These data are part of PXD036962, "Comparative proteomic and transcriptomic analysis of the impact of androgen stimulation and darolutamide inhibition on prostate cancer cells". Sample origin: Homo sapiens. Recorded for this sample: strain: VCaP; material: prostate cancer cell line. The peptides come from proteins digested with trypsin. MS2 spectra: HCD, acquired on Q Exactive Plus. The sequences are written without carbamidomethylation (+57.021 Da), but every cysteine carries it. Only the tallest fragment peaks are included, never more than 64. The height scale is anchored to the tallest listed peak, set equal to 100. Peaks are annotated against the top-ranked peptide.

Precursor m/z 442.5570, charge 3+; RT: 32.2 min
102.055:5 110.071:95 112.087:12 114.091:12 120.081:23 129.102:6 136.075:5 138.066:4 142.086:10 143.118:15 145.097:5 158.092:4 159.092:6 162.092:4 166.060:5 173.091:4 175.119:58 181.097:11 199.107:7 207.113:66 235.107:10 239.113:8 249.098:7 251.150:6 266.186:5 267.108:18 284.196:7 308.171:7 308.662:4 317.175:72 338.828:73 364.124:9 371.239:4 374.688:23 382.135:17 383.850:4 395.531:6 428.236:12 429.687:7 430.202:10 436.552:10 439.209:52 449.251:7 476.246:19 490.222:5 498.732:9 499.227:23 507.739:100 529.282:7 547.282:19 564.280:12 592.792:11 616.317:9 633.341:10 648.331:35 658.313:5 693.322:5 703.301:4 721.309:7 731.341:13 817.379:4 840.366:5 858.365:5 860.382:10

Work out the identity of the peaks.
y(1) at 175.119, y(5) at 633.341, y(5)++ at 317.175, y(6)++ at 374.688, y(7)++ at 439.209, y(8)++ at 507.739, y(8)+++ at 338.828, y(9)++ at 564.280, y(10)++ at 592.792, y(10)+++ at 395.531, b(1) at 142.086, b(2) at 199.107, b(4) at 449.251, b(6) at 693.322, y(1)-NH3 at 158.092, y(3)-NH3 at 428.236, y(4)-NH3 at 529.282, y(5)-NH3 at 616.317, y(5)-H2O++ at 308.171, y(5)-NH3++ at 308.662, y(6)-NH3 at 731.341, y(7)-NH3 at 860.382, y(7)-H2O++ at 430.202, y(8)-H2O++ at 498.732, y(8)-NH3++ at 499.227, b(2)-H2O at 181.097, a(1) at 114.091, a(3) at 284.196, prec-H2O+++ at 436.552, HE-CO internal at 239.113, HE-H2O internal at 249.098, IH internal at 251.150, HE internal at 267.108, HED-H2O internal at 364.124, HED internal at 382.135, E immonium at 102.055, H immonium at 110.071, R-NH3 immonium at 112.087

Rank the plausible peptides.
[Formyl]-LGIHEDSTNRR - 90%